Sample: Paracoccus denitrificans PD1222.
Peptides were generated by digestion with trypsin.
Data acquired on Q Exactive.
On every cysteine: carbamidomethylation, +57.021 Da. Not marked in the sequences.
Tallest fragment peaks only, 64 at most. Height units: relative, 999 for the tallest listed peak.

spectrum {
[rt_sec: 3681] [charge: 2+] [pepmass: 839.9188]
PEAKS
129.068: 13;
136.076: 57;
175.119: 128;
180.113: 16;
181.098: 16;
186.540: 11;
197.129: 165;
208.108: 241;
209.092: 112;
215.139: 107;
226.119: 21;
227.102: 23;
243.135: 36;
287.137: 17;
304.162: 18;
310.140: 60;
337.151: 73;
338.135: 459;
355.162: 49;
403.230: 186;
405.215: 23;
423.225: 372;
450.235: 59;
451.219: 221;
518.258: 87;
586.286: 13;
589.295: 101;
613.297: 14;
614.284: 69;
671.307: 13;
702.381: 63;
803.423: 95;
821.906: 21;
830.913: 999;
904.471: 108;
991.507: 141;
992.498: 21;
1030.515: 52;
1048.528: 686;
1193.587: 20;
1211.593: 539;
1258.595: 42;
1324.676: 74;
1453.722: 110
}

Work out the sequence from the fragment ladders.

Taking the precursor at m/z 839.9188 with its charge of 2+, we get a neutral mass of 1677.823 Da.

The y series goes from the C-terminus, and its starting value is water plus a proton (19.018):
y1 175.119: +156.101 = R
y2 304.162: +129.043 = E
y3 403.230: +99.068 = V
y4 518.258: +115.028 = D
y5 589.295: +71.037 = A
y6 702.381: +113.086 = L/I
y7 803.423: +101.042 = T
y8 904.471: +101.048 = T
y9 991.507: +87.036 = S
y10 1048.528: +57.021 = G
y11 1211.593: +163.065 = Y
y12 1324.676: +113.083 = L/I
y13 1453.722: +129.046 = E
From the final y ion to the full peptide (MH+): 225.11 = a mass that would fit P + Q

For the b series, read from the N-terminus and start from a proton (1.007):
b2 226.119: +225.112 = a mass that would fit P + Q
b3 355.162: +129.043 = E

Sequence with mass gaps: {225.112}ELYGSTTLADVER. L = Leu or Ile.

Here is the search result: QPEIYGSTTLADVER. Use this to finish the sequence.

Gap 225.112 -> QP (225.111)
Whole peptide: calculated 1677.821 Da, measured 1677.823.

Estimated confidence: almost certain, 99%
Peak annotations: Imm-Y 136.076 | y1 175.119 | int. TL-H2O 197.129 | b2-H2O 208.108 | b2-NH3 209.092 | int. TL 215.139 | b2 226.119 | int. PE 227.102 | int. EI 243.135 | y2-NH3 287.137 | y2 304.162 | b3-H2O 337.151 | b3-NH3 338.135 | b3 355.162 | y3 403.230 | b4-H2O 450.235 | b4-NH3 451.219 | y4 518.258 | y5 589.295 | b5-H2O 613.297 | b5-NH3 614.284 | b6-NH3 671.307 | y6 702.381 | y7 803.423 | parent-H2O^2+ 830.913 | y8 904.471 | y9 991.507 | y10-H2O 1030.515 | y10 1048.528 | y11-H2O 1193.587 | y11 1211.593 | b12-H2O 1258.595 | y12 1324.676 | y13 1453.722